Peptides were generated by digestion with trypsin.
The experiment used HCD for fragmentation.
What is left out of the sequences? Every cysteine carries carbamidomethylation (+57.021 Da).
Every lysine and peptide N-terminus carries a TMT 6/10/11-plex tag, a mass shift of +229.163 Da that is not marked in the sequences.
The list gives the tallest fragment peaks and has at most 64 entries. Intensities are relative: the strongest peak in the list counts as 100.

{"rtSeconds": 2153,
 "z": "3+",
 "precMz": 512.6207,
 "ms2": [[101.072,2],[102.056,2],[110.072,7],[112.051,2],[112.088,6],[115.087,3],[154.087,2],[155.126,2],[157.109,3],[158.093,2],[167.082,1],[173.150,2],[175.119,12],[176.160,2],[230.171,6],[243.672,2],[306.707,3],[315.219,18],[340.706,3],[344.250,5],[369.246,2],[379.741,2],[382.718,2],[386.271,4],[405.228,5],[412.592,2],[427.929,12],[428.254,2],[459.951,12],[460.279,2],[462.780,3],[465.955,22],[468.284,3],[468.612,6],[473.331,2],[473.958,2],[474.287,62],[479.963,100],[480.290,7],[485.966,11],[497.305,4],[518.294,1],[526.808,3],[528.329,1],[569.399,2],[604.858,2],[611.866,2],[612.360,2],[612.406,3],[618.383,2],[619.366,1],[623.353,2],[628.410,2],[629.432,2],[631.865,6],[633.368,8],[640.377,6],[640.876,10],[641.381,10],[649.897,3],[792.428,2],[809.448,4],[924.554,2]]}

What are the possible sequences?
RQPS(ph)EPKR
Confidence in the match: 99%

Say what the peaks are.
imm Q	101.07
imm E	102.06
imm R-NH3	112.09
y1-H2O+	157.11
y1-NH3+	158.09
y1+	175.12
cleaved tag	230.17
y3-NH3++	306.71
y3++	315.22
b4-H3PO4++	340.71
y4++	379.74
b1+	386.27
b5-H3PO4++	405.23
y6-H3PO4++	462.78
parent-H3PO4+++	479.96
b2-NH3+	497.31
y7-H3PO4++	526.81
y3-NH3+	612.41
y3+	629.43
b5-H3PO4+	809.45
y6-H3PO4+	924.55

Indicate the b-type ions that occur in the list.
b1.

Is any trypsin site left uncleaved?
Yes: after R1 and K7 (2 in all).